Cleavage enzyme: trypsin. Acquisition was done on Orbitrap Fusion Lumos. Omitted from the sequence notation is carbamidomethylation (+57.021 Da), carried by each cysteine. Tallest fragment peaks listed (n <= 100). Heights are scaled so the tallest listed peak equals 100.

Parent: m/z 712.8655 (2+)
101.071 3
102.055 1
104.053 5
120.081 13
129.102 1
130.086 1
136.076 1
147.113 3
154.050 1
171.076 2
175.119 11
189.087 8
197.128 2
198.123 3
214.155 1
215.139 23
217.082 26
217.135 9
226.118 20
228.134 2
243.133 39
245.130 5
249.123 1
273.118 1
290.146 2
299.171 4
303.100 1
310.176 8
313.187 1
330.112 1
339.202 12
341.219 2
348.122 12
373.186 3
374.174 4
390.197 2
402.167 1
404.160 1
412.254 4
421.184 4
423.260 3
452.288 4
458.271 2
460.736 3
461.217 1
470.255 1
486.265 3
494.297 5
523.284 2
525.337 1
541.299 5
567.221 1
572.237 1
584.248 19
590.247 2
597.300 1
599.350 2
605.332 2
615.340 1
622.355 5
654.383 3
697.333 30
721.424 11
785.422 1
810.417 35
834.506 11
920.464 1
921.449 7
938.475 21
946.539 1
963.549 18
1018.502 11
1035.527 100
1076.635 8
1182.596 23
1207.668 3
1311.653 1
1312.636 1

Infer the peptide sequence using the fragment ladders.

Precursor m/z = 712.8655, charge = 2+, neutral mass = 1423.716 Da.

y series, read from the C-terminus, beginning at water plus a proton (19.018):
y1 175.119: +156.101 = R
y2 290.146: +115.027 = D
y3 421.184: +131.038 = M
y4 584.248: +163.064 = Y
y5 697.333: +113.085 = L/I
y6 810.417: +113.084 = L/I
y7 938.475: +128.058 = Q
y8 1035.527: +97.052 = P
y9 1182.596: +147.069 = F
Step from the final y ion to the whole peptide (MH+): 242.13 = possibly E + L/I, or K + N

These singly charged ions give only part of the sequence: {242.13}FPQLLYMDR. L stands for leucine or isoleucine, which have the same mass.

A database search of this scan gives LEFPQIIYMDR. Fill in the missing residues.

LE weighs 242.127, for the gap of 242.13.
The whole peptide comes to 1423.717 Da, against 1423.716 measured.

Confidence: high
Marked peaks: 101.07 [immonium Q], 102.06 [immonium E], 104.05 [immonium M], 120.08 [immonium F], 136.08 [immonium Y], 175.12 [y1], 198.12 [internal-PQ-CO], 215.14 [a2], 217.14 [internal-FP-CO], 226.12 [internal-PQ], 243.13 [b2], 245.13 [internal-FP], 273.12 [y2-NH3], 290.15 [y2], 339.20 [internal-PQI], 373.19 [internal-FPQ], 404.16 [y3-NH3], 421.18 [y3], 452.29 [internal-PQII], 460.74 [y7-H2O 2+], 567.22 [y4-NH3], 584.25 [y4], 597.30 [b5-H2O], 697.33 [y5], 810.42 [y6], 920.46 [y7-H2O], 921.45 [y7-NH3], 938.48 [y7], 1018.50 [y8-NH3], 1035.53 [y8], 1182.60 [y9]